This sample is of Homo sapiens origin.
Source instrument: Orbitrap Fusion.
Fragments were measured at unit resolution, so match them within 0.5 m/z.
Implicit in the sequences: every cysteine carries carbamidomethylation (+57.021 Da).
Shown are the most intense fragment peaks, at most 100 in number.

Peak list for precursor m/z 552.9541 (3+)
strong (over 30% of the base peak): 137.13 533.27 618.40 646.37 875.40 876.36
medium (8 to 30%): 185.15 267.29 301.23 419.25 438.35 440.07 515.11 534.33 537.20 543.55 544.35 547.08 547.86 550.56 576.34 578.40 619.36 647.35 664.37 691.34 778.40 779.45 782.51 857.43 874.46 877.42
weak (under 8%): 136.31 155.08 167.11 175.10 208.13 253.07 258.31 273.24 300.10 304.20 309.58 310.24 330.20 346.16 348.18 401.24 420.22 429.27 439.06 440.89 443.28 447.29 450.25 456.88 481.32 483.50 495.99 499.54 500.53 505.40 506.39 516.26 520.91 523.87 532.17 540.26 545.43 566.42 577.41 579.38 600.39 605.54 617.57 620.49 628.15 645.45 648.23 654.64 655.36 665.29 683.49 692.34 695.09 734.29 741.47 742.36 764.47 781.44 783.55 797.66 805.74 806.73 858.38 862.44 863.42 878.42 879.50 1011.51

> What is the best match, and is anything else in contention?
{"R(+10)HDNIK(+8)PSDEVYR(+10)": 0.99}

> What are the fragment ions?
* 185.15 = y1
* 348.18 = y2
* 447.29 = y3
* 576.34 = y4
* 691.34 = y5
* 778.40 = y6
* 875.40 = y7
* 438.35 = y7++
* 1011.51 = y8
* 304.20 = b2
* 419.25 = b3
* 533.27 = b4
* 267.29 = b4++
* 646.37 = b5
* 782.51 = b6
* 655.36 = b11++
* 167.11 = y1-H2O
* 330.20 = y2-H2O
* 857.43 = y7-H2O
* 401.24 = b3-H2O
* 764.47 = b6-H2O
* 618.40 = a5
* 547.08 = p-H2O+++
* 420.22 = b3 iso1
* 534.33 = b4 iso1
* 577.41 = y4 iso1
* 647.35 = b5 iso1
* 692.34 = y5 iso1
* 779.45 = y6 iso1
* 783.55 = b6 iso1
* 876.36 = y7 iso1

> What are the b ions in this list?
b2, b3, b4, b5, b6 and b11.

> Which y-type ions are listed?
y1, y2, y3, y4, y5, y6, y7 and y8.

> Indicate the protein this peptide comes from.
Pre-mRNA-processing factor 39 (PRPF39, Q86UA1), residues 141 to 153.